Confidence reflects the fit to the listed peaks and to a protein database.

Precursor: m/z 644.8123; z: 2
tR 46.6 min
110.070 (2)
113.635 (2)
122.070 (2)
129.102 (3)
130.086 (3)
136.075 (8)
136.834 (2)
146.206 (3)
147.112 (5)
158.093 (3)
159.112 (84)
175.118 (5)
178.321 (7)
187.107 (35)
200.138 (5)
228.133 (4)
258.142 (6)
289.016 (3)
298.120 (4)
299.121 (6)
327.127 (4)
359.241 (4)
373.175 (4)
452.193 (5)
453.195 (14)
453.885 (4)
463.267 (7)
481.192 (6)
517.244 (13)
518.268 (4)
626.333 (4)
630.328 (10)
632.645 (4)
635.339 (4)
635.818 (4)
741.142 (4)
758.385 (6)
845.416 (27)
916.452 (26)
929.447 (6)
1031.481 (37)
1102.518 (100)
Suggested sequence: SVADASQLC(+125.05)AAK, firm
PTMs: N-ethylmaleimide on C9; Calculated mass: 1287.6129 Da; Share of listed intensity explained: 75%; Backbone bonds with an ion: 8 of 11; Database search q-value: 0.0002; Neutral mass: 1287.610 Da; Peptide ends: one end was not made by the enzyme; Order not fixed by the main ion series: S1-V2, C9-A11
Peak annotations: 147.112: y1 +K; 517.244: y4 +C(+125.05)AA; 630.328: y5 +L; 758.385: y6 +Q; 845.416: y7 +S; 916.452: y8 +A; 1031.481: y9 +D; 1102.518: y10 +A; 187.107: b2 +SV; 258.142: b3 +A; 373.175: b4 +D; 129.102: y1-H2O; 130.086: y1-NH3; 200.138: y2-H2O; 159.112: a2; 635.818: precursor-H2O 2+

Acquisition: Species in the dataset: Yarrowia lipolytica and Rhodotorula toruloides. Digestion of the proteins employed trypsin. Spectra were acquired by HCD fragmentation.